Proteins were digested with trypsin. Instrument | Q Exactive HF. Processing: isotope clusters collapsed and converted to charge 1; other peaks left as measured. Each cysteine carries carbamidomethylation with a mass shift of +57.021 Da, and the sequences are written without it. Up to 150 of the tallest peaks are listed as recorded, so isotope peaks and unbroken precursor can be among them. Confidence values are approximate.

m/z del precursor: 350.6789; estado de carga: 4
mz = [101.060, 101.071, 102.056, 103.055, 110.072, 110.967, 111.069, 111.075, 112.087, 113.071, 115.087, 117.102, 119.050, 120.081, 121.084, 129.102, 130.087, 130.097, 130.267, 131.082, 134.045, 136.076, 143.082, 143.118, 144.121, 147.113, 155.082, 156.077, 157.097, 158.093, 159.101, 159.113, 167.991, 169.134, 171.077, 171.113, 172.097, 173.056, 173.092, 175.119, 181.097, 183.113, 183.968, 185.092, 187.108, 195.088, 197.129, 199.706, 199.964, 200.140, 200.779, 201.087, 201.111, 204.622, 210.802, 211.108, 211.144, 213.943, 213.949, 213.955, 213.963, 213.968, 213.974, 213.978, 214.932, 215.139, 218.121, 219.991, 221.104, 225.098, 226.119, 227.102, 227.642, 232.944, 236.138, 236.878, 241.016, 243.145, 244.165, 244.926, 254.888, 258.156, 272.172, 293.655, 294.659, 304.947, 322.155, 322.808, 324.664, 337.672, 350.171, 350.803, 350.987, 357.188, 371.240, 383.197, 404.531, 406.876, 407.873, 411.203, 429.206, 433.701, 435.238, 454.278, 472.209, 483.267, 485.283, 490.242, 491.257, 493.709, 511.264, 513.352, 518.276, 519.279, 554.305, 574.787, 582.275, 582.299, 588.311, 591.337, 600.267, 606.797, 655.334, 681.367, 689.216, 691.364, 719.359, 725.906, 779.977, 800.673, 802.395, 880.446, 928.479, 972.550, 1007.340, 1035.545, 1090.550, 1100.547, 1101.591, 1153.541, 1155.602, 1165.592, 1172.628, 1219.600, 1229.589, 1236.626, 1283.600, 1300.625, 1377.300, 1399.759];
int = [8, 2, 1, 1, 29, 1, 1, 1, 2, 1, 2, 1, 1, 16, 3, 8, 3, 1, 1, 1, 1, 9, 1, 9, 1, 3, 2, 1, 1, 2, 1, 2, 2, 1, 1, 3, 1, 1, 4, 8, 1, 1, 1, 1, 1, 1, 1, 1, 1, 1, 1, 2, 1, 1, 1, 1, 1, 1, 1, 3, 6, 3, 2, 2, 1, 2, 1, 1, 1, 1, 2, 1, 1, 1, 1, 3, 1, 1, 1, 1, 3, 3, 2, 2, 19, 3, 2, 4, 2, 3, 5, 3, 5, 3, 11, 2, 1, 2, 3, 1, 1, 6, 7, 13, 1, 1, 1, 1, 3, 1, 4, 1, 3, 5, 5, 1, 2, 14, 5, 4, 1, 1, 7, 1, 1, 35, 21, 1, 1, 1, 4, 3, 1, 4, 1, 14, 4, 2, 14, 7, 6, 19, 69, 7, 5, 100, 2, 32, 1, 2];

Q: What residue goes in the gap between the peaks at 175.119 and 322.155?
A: The residue mass of methionine (M) with oxidation is 147.035, which matches the gap of 147.036.

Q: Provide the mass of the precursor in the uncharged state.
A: The value is 1398.686 Da, the product of (m/z − 1.00728) and 4.

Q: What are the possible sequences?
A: VAERPQHM[+15.9949]LM[+15.9949]R
How sure: 99%

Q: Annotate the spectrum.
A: 175.119 (y1) | 322.155 (y2) | 435.238 (y3) | 218.121 (y3^2+) | 582.275 (y4) | 1100.547 (y8) | 1229.589 (y9) | 1300.625 (y10) | 171.113 (b2) | 681.367 (b6) | 158.093 (y1-NH3) | 258.156 (y2-CH4SO) | 371.240 (y3-CH4SO) | 518.276 (y4-CH4SO) | 655.334 (y5-CH4SO) | 880.446 (y7-CH4SO) | 1165.592 (y9-CH4SO) | 1236.626 (y10-CH4SO) | 1283.600 (y10-NH3) | 143.118 (a2) | 101.071 (imm Q) | 102.056 (imm E) | 110.072 (imm H) | 112.087 (imm R-NH3) | 111.075 (imm H isotope) | 144.121 (a2 isotope)

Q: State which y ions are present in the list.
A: y1, y2, y3, y4, y8, y9 and y10.

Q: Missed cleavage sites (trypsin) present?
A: Zero.